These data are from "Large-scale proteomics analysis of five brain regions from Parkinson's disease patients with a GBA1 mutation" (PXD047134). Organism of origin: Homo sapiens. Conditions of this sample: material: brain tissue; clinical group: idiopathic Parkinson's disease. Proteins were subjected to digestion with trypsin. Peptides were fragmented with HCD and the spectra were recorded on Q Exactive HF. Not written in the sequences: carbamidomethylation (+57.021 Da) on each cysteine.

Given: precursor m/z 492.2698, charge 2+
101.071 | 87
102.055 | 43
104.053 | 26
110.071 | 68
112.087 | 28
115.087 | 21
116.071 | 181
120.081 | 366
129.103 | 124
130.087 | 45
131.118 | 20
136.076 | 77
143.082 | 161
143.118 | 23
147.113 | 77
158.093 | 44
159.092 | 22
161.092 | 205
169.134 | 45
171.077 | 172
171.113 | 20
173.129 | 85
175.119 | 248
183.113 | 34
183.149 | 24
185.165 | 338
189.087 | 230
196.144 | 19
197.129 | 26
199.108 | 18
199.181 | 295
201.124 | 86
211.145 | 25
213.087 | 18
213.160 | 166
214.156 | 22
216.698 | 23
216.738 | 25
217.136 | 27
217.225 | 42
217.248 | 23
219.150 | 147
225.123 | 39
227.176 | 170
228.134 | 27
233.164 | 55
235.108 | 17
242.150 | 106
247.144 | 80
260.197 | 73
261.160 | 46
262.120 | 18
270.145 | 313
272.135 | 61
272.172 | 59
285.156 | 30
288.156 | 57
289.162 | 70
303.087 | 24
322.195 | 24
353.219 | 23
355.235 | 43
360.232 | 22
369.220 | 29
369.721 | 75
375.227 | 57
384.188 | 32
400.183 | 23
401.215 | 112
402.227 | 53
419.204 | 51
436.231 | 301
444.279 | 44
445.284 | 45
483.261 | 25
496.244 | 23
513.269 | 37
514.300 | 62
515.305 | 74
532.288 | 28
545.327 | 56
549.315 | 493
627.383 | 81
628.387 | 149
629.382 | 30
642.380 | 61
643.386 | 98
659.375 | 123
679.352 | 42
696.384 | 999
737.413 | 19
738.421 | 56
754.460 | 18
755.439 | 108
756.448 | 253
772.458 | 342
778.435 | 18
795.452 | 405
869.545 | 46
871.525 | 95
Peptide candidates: {"STVFLFNR": "99%"}
Elemental formula: C46H70N12O12
Calculated mass: 982.5236 Da
Precursor error: +1.5 ppm
Share of listed intensity explained: 48%
Bonds covered: 6 of 7
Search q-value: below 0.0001
Neutral mass: 982.525 Da
Residues the ladder does not order: S1-T2
Marked peaks: imm R-NH3 (112.09); imm F (120.08); y1-NH3 (158.09); a2 (161.09); b2-H2O (171.08); TV-CO internal (173.13); y1 (175.12); TV-H2O internal (183.11); b2 (189.09); TV internal (201.12); VF-CO internal (219.15); FL-CO internal (233.16); VF internal (247.14); FL internal (261.16); FN internal (262.12); b3-H2O (270.15); y2-NH3 (272.14); b3 (288.16); y2 (289.16); y3-NH3 (419.20); y3 (436.23); parent-H2O++ (483.26); y4-NH3 (532.29); y4 (549.32); y5-NH3 (679.35); y5 (696.38); y6 (795.45)
Likely also present: IVLNGIDLK, 2+, precursor 492.81. Ions: y1 (147.11); b2 (213.16); y2 (260.20); y3 (375.23); y5 (545.33); y6 (659.38); y7 (772.46); y8 (871.53)